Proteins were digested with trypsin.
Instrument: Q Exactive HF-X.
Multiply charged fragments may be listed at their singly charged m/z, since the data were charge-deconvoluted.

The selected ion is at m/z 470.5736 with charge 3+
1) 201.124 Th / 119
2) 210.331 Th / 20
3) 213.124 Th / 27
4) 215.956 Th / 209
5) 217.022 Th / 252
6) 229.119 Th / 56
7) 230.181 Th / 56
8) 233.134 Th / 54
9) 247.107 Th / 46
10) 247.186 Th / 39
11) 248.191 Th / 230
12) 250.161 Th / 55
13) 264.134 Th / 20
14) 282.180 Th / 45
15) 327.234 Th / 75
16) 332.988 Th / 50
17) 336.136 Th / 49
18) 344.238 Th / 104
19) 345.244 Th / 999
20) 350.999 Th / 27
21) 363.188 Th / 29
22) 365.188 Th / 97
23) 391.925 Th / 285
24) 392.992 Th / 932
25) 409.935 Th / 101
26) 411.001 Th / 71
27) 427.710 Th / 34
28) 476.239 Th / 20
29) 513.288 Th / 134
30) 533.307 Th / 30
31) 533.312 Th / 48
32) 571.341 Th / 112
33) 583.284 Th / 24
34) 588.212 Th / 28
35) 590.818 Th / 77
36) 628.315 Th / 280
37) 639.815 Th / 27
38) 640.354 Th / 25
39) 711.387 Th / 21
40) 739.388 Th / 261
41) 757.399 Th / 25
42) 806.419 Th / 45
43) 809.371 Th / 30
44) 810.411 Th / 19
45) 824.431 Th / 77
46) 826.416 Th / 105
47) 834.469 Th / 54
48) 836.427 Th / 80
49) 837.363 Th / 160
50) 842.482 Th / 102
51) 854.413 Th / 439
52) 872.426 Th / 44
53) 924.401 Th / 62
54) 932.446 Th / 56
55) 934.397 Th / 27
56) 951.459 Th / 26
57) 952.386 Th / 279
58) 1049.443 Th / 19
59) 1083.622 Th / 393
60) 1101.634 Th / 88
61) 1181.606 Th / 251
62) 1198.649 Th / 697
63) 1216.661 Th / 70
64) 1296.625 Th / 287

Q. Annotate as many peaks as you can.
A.
y2 +PK(+4): 248.19
y3 +P: 345.24
y5 +PE: 571.34
y8 +PPS(ph): 932.45
y10 +SR(+6): 1181.61
y11 +D: 1296.63
b2 +ID: 229.12
y2-H2O: 230.18
y3-H2O: 327.23
y8-H3PO4: 834.47
y10-H3PO4: 1083.62
y11-H3PO4: 1198.65
y11-H2O++: 639.82
a2: 201.12
int. DSR(+6): 365.19
int. PPS(ph)PE: 588.21

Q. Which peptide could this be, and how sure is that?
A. {"IDSR(+6)PPS(ph)PEPPK(+4)": "99%"}

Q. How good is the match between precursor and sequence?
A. The error is -0.5 ppm relative to the theoretical m/z of 470.5738.

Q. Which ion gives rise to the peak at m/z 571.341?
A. The signal at m/z 571.341 corresponds to y5, namely the last 5 residues (PEPPK), charge 1+.

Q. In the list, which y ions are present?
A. y2, y3, y5, y8, y10 and y11.